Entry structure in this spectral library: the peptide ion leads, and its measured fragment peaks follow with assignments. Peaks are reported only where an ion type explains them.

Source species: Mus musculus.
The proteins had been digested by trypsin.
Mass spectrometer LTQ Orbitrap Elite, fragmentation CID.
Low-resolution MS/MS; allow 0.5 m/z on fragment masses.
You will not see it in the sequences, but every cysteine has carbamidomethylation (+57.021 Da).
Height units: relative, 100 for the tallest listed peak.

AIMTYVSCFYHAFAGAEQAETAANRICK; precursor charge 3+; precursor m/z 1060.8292
(562.2 16) <b5-H2O>
(661.4 14) <b6-H2O>
(760.0 32) <y14++>
(761.4 30) <y6>
(762.6 13) <y6 M+1>
(795.4 29) <y15++>
(904.6 46) <y17++>
(956.0 98) <y25+++>
(973.4 99) <y18++>
(1128.2 61) <y20++>
(1133.6 29) <y10>
(1208.4 100) <y21++ or a10>
(1261.8 26) <y11>
(1301.1 51) <y23++>
(1382.8 91) <y24++>
(1498.9 55) <y26++>
(1517.9 18) <b27++>
Assignment confidence: very strong

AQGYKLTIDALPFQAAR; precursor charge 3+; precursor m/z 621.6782
(200.2 2) <b2>
(317.3 3) <y3>
(345.5 15) <y6++>
(496.0 2) <b9++>
(548.5 3) <b5>
(579.3 10) <b11-H2O++>
(587.8 13) <b11++>
(592.5 5) <y5>
(689.5 100) <y6>
(690.6 21) <y6 M+1>
(802.7 4) <y7>
(875.8 2) <b8>
(1061.8 6) <b10>
(1062.9 5) <b10 M+1>
(1174.9 7) <b11>
Assignment confidence: very strong